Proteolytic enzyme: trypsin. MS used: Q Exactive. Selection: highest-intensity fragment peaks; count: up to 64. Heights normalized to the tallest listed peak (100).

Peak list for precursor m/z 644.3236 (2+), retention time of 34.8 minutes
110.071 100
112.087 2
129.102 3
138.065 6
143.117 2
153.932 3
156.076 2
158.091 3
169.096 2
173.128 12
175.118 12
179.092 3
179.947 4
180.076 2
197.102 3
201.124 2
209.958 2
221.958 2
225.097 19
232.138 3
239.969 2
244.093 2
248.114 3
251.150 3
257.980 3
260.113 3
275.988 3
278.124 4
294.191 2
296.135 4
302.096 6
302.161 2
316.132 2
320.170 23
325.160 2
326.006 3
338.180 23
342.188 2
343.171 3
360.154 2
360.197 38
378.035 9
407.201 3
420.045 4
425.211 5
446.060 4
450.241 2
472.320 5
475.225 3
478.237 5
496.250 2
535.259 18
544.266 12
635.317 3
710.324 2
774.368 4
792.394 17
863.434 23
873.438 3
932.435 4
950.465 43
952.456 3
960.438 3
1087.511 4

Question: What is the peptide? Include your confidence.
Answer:
1. SLHSAFGLDQGR: near certain, 99%

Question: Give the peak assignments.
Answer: y1 +R = 175.118, y2 +G = 232.138, y3 +Q = 360.197, y4 +D = 475.225, y7 +FGL = 792.394, y8 +A = 863.434, y9 +S = 950.465, y10++ +H = 544.266, b2 +SL = 201.124, b3 +H = 338.180, b4 +S = 425.211, b5 +A = 496.250, y1-NH3 = 158.091, y3-H2O = 342.188, y3-NH3 = 343.171, y10-H2O++ = 535.259, b3-H2O = 320.170, b4-H2O = 407.201, b5-H2O = 478.237, a2 = 173.128, precursor-H2O++ = 635.317, HS-CO internal = 197.102, HS internal = 225.097, DQ internal = 244.093, LH internal = 251.150, HSA-H2O internal = 278.124, HSA internal = 296.135, H immonium = 110.071, R-NH3 immonium = 112.087